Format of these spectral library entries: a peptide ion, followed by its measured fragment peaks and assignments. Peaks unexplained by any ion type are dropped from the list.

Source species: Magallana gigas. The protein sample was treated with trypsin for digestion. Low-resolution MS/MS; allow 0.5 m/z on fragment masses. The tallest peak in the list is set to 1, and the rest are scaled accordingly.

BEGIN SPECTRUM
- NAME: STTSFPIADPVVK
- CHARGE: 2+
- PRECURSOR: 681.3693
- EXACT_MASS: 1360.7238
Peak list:
1215.63(0.04) = b12, 1072.58(0.03) = y10, 985.64(0.06) = y9
920.49(0.08) = b9, 839.50(0.29) = y8 13C, 838.52(1.00) = y8
806.51(0.03) = b8 13C, 805.44(0.07) = b8, 734.49(0.04) = b7
672.49(0.26) = p-H2O^2, 628.43(0.07) = y6, 557.31(0.05) = y5
524.23(0.10) = b5, 506.24(0.19) = b5-H2O, 442.36(0.08) = y4
END SPECTRUM
Confidence: confident

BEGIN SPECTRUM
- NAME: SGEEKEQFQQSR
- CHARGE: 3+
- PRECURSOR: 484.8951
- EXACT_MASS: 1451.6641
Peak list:
788.27(0.09) = b7, 683.48(0.20) = y11^2, 665.39(0.10) = y5
654.95(0.62) = y10^2, 590.45(0.57) = y9^2, 532.40(0.14) = b9^2
519.34(0.07) = y4 13C, 518.25(0.22) = y4, 452.91(1.00) = y7-H2O^2
403.33(0.05) = b4, 390.29(0.19) = y3, 333.37(0.10) = y5^2
274.15(0.07) = b3
END SPECTRUM
Confidence: confident

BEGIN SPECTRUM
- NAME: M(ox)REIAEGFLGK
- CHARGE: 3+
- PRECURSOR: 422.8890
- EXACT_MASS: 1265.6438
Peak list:
746.37(0.08) = b6, 721.41(0.12) = y7, 651.32(0.22) = y6 13C
650.32(0.77) = y6, 618.30(0.13) = b5 13C, 617.29(0.36) = b5
547.21(0.13) = b4 13C, 546.22(0.66) = b4, 522.26(0.21) = y5 13C
521.27(0.96) = y5, 475.82(0.12) = b8^2, 464.38(0.13) = y4
433.22(0.08) = b3, 405.33(0.46) = a3, 373.84(1.00) = b6^2
361.34(0.37) = y7^2, 325.85(0.18) = y6^2, 317.10(0.19) = y3
309.27(0.89) = b5^2, 204.06(0.17) = y2
END SPECTRUM
Confidence: confident

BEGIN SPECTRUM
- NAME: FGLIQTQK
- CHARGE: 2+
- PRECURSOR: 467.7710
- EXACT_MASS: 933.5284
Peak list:
787.48(0.26) = y7, 731.46(0.09) = y6 13C, 730.49(0.41) = y6
660.36(0.06) = b6, 618.39(0.23) = y5 13C, 617.39(1.00) = y5
559.30(0.12) = b5, 505.27(0.15) = y4 13C, 504.27(0.70) = y4
487.31(0.10) = y4-NH3, 486.32(0.09) = y4-H2O, 432.43(0.08) = b4 13C
431.37(0.21) = b4, 376.23(0.34) = y3, 365.79(0.15) = y6^2
318.26(0.35) = b3, 205.12(0.22) = b2
END SPECTRUM
Confidence: confident

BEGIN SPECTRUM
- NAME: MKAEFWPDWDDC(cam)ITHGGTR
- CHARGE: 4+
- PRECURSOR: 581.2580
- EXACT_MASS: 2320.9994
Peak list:
1005.46(0.02) = b8, 794.36(0.09) = b6 13C, 793.35(0.22) = b6
765.23(0.28) = y13^2, 716.97(0.11) = y12^2 or b18^3, 664.83(0.61) = y16^3
659.48(0.16) = y11^2, 607.27(0.05) = b5, 566.20(0.07) = y10^2
510.79(1.00) = y13^3, 508.82(0.07) = y9^2, 397.39(0.11) = b6^2
END SPECTRUM
Confidence: confident

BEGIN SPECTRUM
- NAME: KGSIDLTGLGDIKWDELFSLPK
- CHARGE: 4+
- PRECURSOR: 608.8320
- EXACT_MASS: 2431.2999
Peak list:
921.71(0.14) = b17^2, 885.49(0.03) = b9, 865.13(0.37) = b16^2
859.73(0.10) = y15^2, 774.60(1.00) = y13^2, 773.49(0.10) = b8 13C
772.42(0.21) = b8, 746.06(0.17) = y12^2, 716.63(0.05) = b7 13C
715.47(0.08) = b7, 704.47(0.05) = y6, 688.22(0.08) = y11^2
592.38(0.07) = y5 13C, 591.38(0.20) = y5, 573.54(0.16) = y15^3 or y5-H2O
443.36(0.12) = b9^2
END SPECTRUM
Confidence: confident